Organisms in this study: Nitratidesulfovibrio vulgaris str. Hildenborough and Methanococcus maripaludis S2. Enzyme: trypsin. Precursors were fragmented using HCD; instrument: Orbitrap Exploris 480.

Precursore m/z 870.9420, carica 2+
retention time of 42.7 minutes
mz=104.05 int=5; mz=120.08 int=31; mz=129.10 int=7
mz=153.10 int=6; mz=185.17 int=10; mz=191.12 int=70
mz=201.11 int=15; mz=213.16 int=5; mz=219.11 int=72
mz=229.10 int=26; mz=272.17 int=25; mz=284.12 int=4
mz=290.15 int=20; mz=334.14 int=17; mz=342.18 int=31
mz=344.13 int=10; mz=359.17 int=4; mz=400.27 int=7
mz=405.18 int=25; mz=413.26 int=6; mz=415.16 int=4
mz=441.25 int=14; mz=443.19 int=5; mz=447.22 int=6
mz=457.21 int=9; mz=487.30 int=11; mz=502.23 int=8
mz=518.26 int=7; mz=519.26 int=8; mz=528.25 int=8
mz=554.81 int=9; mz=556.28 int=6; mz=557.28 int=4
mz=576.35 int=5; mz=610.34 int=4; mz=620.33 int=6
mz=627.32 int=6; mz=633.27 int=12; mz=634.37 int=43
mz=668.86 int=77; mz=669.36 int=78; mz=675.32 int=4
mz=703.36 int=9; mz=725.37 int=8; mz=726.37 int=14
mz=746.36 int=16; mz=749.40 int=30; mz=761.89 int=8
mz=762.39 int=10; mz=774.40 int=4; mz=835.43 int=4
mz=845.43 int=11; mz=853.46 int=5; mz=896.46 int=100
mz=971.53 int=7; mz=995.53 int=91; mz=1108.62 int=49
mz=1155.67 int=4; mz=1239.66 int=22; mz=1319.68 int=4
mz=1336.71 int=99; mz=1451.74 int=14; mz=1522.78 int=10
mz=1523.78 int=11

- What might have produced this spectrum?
  AFADPMLVFDFSKPR
How sure: secure, 99%

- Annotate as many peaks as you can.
  y7 = 896.46, y11 = 1336.71, y8 = 995.53, y11^2 iso1 = 669.36, y11^2 = 668.86, b2 = 219.11, a2 = 191.12, y9 = 1108.62, y5 = 634.37, int. PML = 342.18, imm F = 120.08, y6 = 749.40, int. PM = 229.10, y2 = 272.17, b4 = 405.18, y10 = 1239.66, b3 = 290.15, int. FAD = 334.14, b7 = 746.36, b2-18 = 201.11, y12^2 = 726.37, int. PMLV = 441.25, y12 = 1451.74, b6 = 633.27, y13 iso1 = 1523.78, y4 = 487.30, b8 = 845.43, y13 = 1522.78, y13^2 iso1 = 762.39, int. DPM = 344.13, int. LV-28 = 185.17, y9^2 = 554.81, int. DPML = 457.21, b5 = 502.23, y13^2 = 761.89, y3 = 400.27, y10^2 = 620.33, imm M = 104.05, int. LV = 213.16, int. ADPM = 415.16, int. ADP = 284.12, y11-17 = 1319.68, y14^2 = 835.43

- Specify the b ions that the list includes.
  b2, b3, b4, b5, b6, b7 and b8.

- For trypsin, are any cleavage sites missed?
  None.

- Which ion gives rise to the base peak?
  The peak at m/z 896.46 is y7: the last 7 residues (FDFSKPR), charge 1+.